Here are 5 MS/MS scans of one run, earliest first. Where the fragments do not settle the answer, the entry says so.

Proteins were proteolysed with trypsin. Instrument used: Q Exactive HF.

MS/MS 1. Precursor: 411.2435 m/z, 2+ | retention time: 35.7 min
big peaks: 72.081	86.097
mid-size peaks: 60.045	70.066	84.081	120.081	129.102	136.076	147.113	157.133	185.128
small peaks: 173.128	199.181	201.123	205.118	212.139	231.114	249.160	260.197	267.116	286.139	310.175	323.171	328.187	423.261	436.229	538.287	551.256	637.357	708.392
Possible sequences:
* LAVDYLK (confidence 0.30)
* IAVDYLK (confidence 0.30)
* LAVDYIK (confidence 0.30)
Labelled peaks (best match):
72.081,imm V
84.081,imm K-NH3
86.097,imm L/I
129.102,y1-H2O
136.076,imm Y
147.113,y1
157.133,a2
185.128,b2
260.197,y2
286.139,internal AVD
310.175,y5-H2O²⁺
423.261,y3
538.287,y4
637.357,y5
708.392,y6

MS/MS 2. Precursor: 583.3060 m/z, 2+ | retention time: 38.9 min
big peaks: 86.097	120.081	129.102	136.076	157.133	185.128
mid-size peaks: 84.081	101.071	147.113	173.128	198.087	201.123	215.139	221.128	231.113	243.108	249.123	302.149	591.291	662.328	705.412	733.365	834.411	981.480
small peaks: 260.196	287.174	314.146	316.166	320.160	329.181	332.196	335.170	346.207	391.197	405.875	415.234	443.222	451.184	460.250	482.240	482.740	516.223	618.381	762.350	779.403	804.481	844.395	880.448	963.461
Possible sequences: unassigned

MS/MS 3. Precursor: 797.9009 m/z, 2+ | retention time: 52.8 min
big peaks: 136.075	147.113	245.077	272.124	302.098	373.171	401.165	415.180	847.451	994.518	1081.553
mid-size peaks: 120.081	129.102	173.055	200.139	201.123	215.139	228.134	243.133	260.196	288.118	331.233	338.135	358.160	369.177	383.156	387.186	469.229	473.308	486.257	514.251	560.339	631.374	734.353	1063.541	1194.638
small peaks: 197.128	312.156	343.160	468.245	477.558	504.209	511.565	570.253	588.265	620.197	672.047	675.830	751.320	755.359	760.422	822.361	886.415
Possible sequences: unassigned

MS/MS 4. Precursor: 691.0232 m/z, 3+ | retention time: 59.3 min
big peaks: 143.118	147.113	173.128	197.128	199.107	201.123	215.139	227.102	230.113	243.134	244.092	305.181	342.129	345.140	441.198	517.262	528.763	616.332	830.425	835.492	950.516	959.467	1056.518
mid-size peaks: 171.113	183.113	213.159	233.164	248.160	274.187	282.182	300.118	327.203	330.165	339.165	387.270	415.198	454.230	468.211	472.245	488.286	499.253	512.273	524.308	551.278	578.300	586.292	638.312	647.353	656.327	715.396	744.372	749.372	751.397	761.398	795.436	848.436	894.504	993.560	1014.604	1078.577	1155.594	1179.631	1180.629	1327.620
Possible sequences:
* VASESISLEVPEDVVPDSAK (confidence 0.99)
Labelled peaks:
143.118,a2
147.113,y1
171.113,b2
201.123,y2-NH3
300.118,internal PDS
305.181,y3
330.165,internal ESI
342.129,internal PED
441.198,internal VPED
499.253,y5-H2O
517.262,y5
528.763,y10²⁺
578.300,y11²⁺
616.332,y6
656.327,b7-H2O
715.396,y7
830.425,y8
959.467,y9
1056.518,y10
1155.594,y11

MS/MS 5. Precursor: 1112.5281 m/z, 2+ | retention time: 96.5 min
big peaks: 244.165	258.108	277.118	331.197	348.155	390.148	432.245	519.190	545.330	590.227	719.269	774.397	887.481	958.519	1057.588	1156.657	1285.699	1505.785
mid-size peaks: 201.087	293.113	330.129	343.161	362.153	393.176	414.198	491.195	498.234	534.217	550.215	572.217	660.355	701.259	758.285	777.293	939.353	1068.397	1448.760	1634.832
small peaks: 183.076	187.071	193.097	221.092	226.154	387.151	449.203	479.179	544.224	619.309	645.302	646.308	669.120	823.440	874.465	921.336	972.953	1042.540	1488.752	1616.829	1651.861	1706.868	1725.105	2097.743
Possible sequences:
* [Gln->pyro-Glu]-QMFEAEGYEVVAINDLTSPK (confidence 0.99)
Labelled peaks:
183.076,internal EA-H2O
187.071,internal EG
193.097,internal GY-CO
201.087,internal EA
221.092,internal GY
226.154,y2-H2O
244.165,y2
258.108,internal AEG
277.118,internal FE
293.113,internal YE
330.129,internal EAE
331.197,y3
343.161,internal IND
348.155,internal FEA
362.153,a3
387.151,internal EAEG
390.148,b3
414.198,internal AIND
432.245,y4
449.203,internal GYEV
479.179,internal EGYE
491.195,a4
519.190,b4
545.330,y5
572.217,b5-H2O
590.227,b5
660.355,y6
701.259,b6-H2O
719.269,b6
758.285,b7-H2O
774.397,y7
887.481,y8
921.336,b8-H2O
939.353,b8
958.519,y9
1057.588,y10
1068.397,b9
1156.657,y11
1285.699,y12
1448.760,y13
1488.752,y14-NH3
1505.785,y14
1634.832,y15